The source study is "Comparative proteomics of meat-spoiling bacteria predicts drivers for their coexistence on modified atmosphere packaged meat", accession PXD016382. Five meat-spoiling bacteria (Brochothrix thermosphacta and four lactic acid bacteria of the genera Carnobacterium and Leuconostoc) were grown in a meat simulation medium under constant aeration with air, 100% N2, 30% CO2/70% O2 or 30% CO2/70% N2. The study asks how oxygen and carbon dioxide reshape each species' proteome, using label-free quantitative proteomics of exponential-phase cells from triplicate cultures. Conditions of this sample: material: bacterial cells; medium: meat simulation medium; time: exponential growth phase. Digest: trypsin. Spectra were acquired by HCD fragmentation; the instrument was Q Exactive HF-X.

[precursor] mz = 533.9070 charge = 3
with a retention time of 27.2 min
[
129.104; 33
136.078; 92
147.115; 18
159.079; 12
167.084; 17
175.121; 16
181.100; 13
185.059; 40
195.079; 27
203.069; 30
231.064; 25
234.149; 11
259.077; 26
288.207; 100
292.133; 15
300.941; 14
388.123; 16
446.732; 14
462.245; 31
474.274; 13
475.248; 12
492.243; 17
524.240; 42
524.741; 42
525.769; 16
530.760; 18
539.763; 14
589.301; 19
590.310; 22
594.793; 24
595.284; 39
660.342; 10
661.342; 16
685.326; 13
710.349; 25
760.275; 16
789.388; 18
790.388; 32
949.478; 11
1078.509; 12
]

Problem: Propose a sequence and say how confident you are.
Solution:
* DDYQETEEKPMSK, confident, 99%

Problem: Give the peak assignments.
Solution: 129.104 is y1-H2O, 136.078 is imm. Y, 147.115 is y1, 203.069 is a2, 231.064 is b2, 234.149 is y2, 462.245 is y4, 475.248 is y8^2, 530.760 is y9-H2O^2, 539.763 is y9^2, 594.793 is y10-H2O^2, 595.284 is y10-NH3^2, 685.326 is y11^2, 949.478 is y8, 1078.509 is y9
Likely also present: QM[Oxidation]EADADIR (2+), giving 175.121 is y1, 288.207 is y2, 474.274 is y4, 589.301 is y5, 660.342 is y6, 789.388 is y7